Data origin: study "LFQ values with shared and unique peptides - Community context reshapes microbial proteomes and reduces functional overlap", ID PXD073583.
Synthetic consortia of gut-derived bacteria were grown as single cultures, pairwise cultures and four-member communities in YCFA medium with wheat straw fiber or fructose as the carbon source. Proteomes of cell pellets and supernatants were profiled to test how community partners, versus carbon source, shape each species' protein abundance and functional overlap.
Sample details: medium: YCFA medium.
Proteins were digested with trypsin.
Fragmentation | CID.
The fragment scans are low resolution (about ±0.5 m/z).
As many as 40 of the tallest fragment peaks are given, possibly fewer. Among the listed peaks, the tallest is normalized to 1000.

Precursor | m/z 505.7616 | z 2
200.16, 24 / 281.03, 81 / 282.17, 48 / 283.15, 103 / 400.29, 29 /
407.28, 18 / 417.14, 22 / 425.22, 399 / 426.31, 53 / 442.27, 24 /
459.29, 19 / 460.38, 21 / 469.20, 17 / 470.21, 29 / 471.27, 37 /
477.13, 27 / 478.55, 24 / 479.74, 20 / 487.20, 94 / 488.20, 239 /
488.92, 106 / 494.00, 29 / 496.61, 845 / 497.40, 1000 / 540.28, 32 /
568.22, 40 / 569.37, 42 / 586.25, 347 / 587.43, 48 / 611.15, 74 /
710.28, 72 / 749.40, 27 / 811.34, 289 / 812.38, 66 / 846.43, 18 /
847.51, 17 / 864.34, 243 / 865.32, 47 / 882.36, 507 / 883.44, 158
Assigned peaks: y3 +YDK 425.22, y4 +D 540.28, y5 +A 611.15, y6 +V 710.28, y7 +T 811.34, y8 +A 882.36, b2 +KA 200.16, b4 +TV 400.29, b5 +A 471.27, b6 +D 586.25, b7 +Y 749.40, b8 +D 864.34, b3-18 283.15, b6-18 568.22, b6-17 569.37, b8-18 846.43, p-18^2 496.61, y3 isotope 426.31, b6 isotope 587.43, y7 isotope 812.38, y8 isotope 883.44
Candidates:
  KATVADYDK [0.99]
Modifications: none
Chemical formula: C44H71N11O16
Calculated mass: 1009.5080 Da
Error: +0.6 ppm
Backbone bonds with an ion: 8 of 8
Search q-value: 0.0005
Organism: Butyrivibrio fibrisolvens
Residues whose order the peaks leave open: none